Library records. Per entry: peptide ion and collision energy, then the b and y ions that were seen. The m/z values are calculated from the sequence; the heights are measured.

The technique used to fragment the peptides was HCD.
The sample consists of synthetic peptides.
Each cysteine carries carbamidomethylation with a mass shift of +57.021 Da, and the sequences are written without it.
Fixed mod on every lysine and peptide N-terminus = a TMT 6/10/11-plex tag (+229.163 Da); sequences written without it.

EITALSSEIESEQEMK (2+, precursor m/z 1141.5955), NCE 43
- 359.213  999 b_1
- 376.276  340 y_1
- 472.297  420 b_2
- 507.316  240 y_2
- 573.345  519 b_3
- 636.359  110 y_3
- 644.382  500 b_4
- 757.466  220 b_5
- 764.417  80 y_4
- 844.498  100 b_6
- 893.460  30 y_5
- 931.530  40 b_7
- 980.492  70 y_6
- 1060.572  90 b_8
- 1109.535  40 y_7
- 1173.656  20 b_9
- 1222.619  20 y_8
- 1302.699  30 b_10
- 1438.693  10 y_10
- 1525.725  20 y_11

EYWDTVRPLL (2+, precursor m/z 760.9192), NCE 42
- 132.102  20 y_1
- 245.186  160 y_2
- 342.239  310 y_3
- 359.213  999 b_1
- 498.340  110 y_4
- 522.276  529 b_2
- 590.303  170 b_7(2+)
- 597.408  100 y_5
- 638.830  50 b_8(2+)
- 698.456  619 y_6
- 708.355  220 b_3
- 813.483  100 y_7
- 823.382  989 b_4
- 924.430  370 b_5
- 999.562  80 y_8
- 1023.498  140 b_6
- 1162.625  230 y_9

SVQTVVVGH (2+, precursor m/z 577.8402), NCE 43
- 156.077  819 y_1
- 213.098  519 y_2
- 312.167  90 y_3
- 317.202  160 b_1
- 411.235  20 y_4
- 416.271  260 b_2
- 544.329  519 b_3
- 645.377  999 b_4
- 744.445  619 b_5
- 843.514  230 b_6
- 942.582  30 b_7

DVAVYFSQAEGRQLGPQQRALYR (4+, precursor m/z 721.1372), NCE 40
- 175.119  480 y_1
- 338.182  60 y_2
- 345.197  410 b_1
- 403.735  20 y_6(2+)
- 444.266  360 b_2
- 451.266  50 y_3
- 514.959  100 y_13(3+)
- 515.303  999 b_3
- 522.303  130 y_4
- 544.802  80 y_9(2+)
- 601.344  60 y_10(2+)
- 614.371  919 b_4
- 665.373  40 y_11(2+)
- 678.405  20 y_5
- 702.371  20 y_18(3+)
- 756.726  40 y_19(3+)
- 771.934  40 y_13(2+)
- 776.901  30 b_12(2+)
- 777.434  400 b_5
- 787.415  30 b_19(3+)
- 813.428  50 y_21(3+)
- 836.456  40 y_14(2+)
- 840.931  20 b_13(2+)
- 846.451  50 y_22(3+)
- 871.974  20 y_15(2+)
- 897.473  30 b_14(2+)
- 903.143  30 b_22(3+)
- 924.503  60 b_6
- 925.984  20 b_15(2+)
- 979.519  30 y_17(2+)
- 1011.535  20 b_7
- 1134.585  40 y_19(2+)

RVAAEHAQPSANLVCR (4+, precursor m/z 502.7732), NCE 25
- 175.119  20 y_1
- 274.155  20 y_4(2+)
- 298.510  40 b_6(3+)
- 322.189  40 b_7(3+)
- 331.176  20 y_5(2+)
- 335.150  80 y_2
- 364.875  849 b_8(3+)
- 378.732  40 b_5(2+)
- 397.226  30 b_9(3+)
- 426.237  140 b_10(3+)
- 434.218  240 y_3
- 447.261  240 b_6(2+)
- 449.916  50 b_11(3+)
- 458.737  569 y_8(2+)
- 482.780  440 b_7(2+)
- 487.930  140 b_12(3+)
- 525.625  60 b_13(3+)
- 546.809  999 b_8(2+)
- 547.302  659 y_4
- 638.852  40 b_10(2+)
- 661.345  220 y_5
- 674.370  70 b_11(2+)
- 731.392  140 b_12(2+)
- 732.382  230 y_6
- 756.457  10 b_5
- 787.934  20 b_13(2+)
- 819.414  110 y_7
- 916.467  470 y_8
- 917.483  220 b_15(2+)

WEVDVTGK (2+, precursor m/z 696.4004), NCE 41
- 376.276  180 y_1
- 416.250  190 b_1
- 433.297  310 y_2
- 534.345  430 y_3
- 545.292  579 b_2
- 633.413  340 y_4
- 644.361  180 b_3
- 748.440  240 y_5
- 759.387  999 b_4
- 847.509  300 y_6
- 858.456  210 b_5
- 959.504  140 b_6
- 976.551  210 y_7

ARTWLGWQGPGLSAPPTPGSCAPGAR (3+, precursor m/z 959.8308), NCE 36
- 175.119  100 y_1
- 301.207  60 b_1
- 400.230  110 y_4
- 429.263  20 b_5(2+)
- 436.706  230 y_9(2+)
- 457.308  40 b_2
- 471.267  30 y_5
- 487.230  20 y_10(2+)
- 535.756  60 y_11(2+)
- 550.814  50 b_7(2+)
- 558.356  20 b_3
- 584.282  809 y_12(2+)
- 614.843  160 b_8(2+)
- 631.298  40 y_6
- 643.354  220 b_9(2+)
- 691.880  30 b_10(2+)
- 718.330  50 y_7
- 720.391  430 b_11(2+)
- 744.435  30 b_4
- 775.352  70 y_8
- 776.933  260 b_12(2+)
- 820.449  440 b_13(2+)
- 855.968  220 b_14(2+)
- 857.519  60 b_5
- 872.404  480 y_9
- 904.494  50 b_15(2+)
- 914.541  70 b_6
- 973.452  120 y_10
- 1003.544  30 b_17(2+)
- 1070.505  490 y_11
- 1100.620  100 b_7
- 1167.557  999 y_12
- 1228.679  160 b_8
- 1238.595  160 y_13
- 1239.631  70 b_22(2+)
- 1285.700  150 b_9
- 1325.627  210 y_14
- 1438.711  30 y_15
- 1439.775  30 b_11
- 1495.732  30 y_16
- 1592.785  30 y_17
- 1639.891  50 b_13
- 1649.806  40 y_18
- 1710.928  70 b_14

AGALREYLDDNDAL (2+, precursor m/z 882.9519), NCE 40
- 132.102  130 y_1
- 203.139  70 y_2
- 301.207  260 b_1
- 358.229  170 b_2
- 429.266  420 b_3
- 495.782  100 b_7(2+)
- 542.350  280 b_4
- 552.324  120 b_8(2+)
- 609.838  999 b_9(2+)
- 667.351  929 b_10(2+)
- 698.451  40 b_5
- 724.373  220 b_11(2+)
- 781.886  979 b_12(2+)
- 817.405  110 b_13(2+)
- 990.557  80 b_7
- 1218.668  50 b_9

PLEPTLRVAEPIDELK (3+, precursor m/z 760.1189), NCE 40
- 327.223  40 b_1
- 376.276  839 y_1
- 440.307  340 b_2
- 472.287  40 y_6(2+)
- 489.360  400 y_2
- 518.821  190 b_7(2+)
- 569.350  999 b_3
- 603.874  70 b_9(2+)
- 618.402  699 y_3
- 666.402  50 b_4
- 668.395  290 b_10(2+)
- 699.911  20 y_10(2+)
- 716.922  50 b_11(2+)
- 733.429  400 y_4
- 756.453  30 y_11(2+)
- 767.450  400 b_5
- 773.464  60 b_12(2+)
- 830.977  509 b_13(2+)
- 846.513  160 y_5
- 855.504  509 y_13(2+)
- 880.534  130 b_6
- 895.498  160 b_14(2+)
- 920.025  80 y_14(2+)
- 943.566  739 y_6
- 952.041  50 b_15(2+)
- 976.567  80 y_15(2+)
- 1072.609  80 y_7
- 1143.646  140 y_8
- 1206.741  20 b_9
- 1242.714  90 y_9
- 1335.783  80 b_10
- 1660.947  50 b_13
- 1710.000  30 y_13

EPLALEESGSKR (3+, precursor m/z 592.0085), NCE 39
- 175.119  190 y_1
- 266.692  20 y_2(2+)
- 310.208  10 y_3(2+)
- 338.719  50 y_4(2+)
- 359.213  719 b_1
- 382.235  519 y_5(2+)
- 446.756  300 y_6(2+)
- 456.266  80 b_2
- 511.277  40 y_7(2+)
- 567.819  80 y_8(2+)
- 569.350  200 b_3
- 603.338  130 y_9(2+)
- 619.409  10 y_3
- 640.387  490 b_4
- 659.880  70 y_10(2+)
- 676.430  40 y_4
- 708.406  999 y_11(2+)
- 753.471  170 b_5
- 763.462  80 y_5
- 800.453  90 b_11(2+)
- 882.513  120 b_6
- 892.505  60 y_6
- 1011.556  30 b_7
- 1021.548  70 y_7
- 1134.632  40 y_8
- 1205.669  40 y_9
- 1318.753  10 y_10
- 1415.806  10 y_11

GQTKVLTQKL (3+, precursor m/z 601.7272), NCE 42
- 132.102  32 y_1
- 287.192  428 b_1
- 415.250  507 b_2
- 437.282  999 b_4(2+)
- 486.816  967 b_5(2+)
- 489.360  666 y_2
- 516.298  254 b_3
- 543.358  698 b_6(2+)
- 593.882  380 b_7(2+)
- 617.418  476 y_3
- 657.911  396 b_8(2+)
- 694.966  159 y_8(2+)
- 718.466  951 y_4
- 758.995  238 y_9(2+)
- 831.550  602 y_5
- 873.556  174 b_4
- 930.619  333 y_6
- 972.624  143 b_5
- 1085.708  127 b_6
- 1186.756  63 b_7
- 1314.815  32 b_8

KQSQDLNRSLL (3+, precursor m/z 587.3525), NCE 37
- 132.102  60 y_1
- 245.186  40 y_2
- 294.218  120 b_1(2+)
- 358.247  130 b_2(2+)
- 401.763  90 b_3(2+)
- 465.792  110 b_4(2+)
- 488.319  30 y_4
- 523.306  999 b_5(2+)
- 579.848  220 b_6(2+)
- 602.362  130 y_5
- 636.869  210 b_7(2+)
- 714.920  10 b_8(2+)
- 715.446  380 y_6
- 830.473  80 y_7
- 958.532  40 y_8
- 1045.564  100 y_9
- 1173.622  50 y_10

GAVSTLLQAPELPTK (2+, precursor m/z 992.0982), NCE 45
- 287.192  490 b_1
- 358.229  999 b_2
- 376.276  589 y_1
- 457.297  669 b_3
- 477.323  140 y_2
- 544.329  689 b_4
- 574.376  739 y_3
- 645.377  999 b_5
- 687.460  140 y_4
- 758.461  639 b_6
- 871.545  320 b_7
- 913.556  70 y_6
- 999.604  130 b_8